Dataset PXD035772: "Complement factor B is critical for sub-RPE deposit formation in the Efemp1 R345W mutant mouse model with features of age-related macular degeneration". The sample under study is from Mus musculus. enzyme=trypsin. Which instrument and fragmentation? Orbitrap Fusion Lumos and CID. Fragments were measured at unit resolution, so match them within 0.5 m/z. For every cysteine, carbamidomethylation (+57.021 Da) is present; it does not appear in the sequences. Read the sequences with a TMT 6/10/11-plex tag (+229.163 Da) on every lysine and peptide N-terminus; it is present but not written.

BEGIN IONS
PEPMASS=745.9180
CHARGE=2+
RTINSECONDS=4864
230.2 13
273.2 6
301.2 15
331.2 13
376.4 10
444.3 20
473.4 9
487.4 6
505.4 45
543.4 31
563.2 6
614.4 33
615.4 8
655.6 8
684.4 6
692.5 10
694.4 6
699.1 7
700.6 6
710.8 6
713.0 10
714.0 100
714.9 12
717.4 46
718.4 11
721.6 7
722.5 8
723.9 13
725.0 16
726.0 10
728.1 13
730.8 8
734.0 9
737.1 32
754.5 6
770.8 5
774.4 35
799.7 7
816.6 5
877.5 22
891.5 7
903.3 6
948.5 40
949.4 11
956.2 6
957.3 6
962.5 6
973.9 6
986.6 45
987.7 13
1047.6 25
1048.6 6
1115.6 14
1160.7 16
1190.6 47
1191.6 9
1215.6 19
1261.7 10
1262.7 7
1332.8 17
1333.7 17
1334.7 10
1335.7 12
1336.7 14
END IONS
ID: TIVACPDEK
Confidence: firm, 99%
PTMs: only the fixed ones
Elemental formula: C59[13C]8H113N13[15N]2O20S
Theoretical neutral mass: 1489.8216 Da
Bonds covered: 7 of 8
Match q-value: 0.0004
Protein: ATP-binding cassette sub-family A member 9 (Abca9, Q8K449)
Location: 104-112
Precursor neutral mass: 1489.821 Da
Identified fragments: b1 (331.2), y1 (376.4), b2 (444.3), y2-H2O (487.4), y2 (505.4), b3 (543.4), b4 (614.4), b4 13C (615.4), y4 (717.4), y4 13C (718.4), precursor-H2O²⁺ (737.1), b5 (774.4), y5 (877.5), y6 (948.5), y6 13C (949.4), b7 (986.6), b7 13C (987.7), y7 (1047.6), y7 13C (1048.6), b8 (1115.6), y8 (1160.7)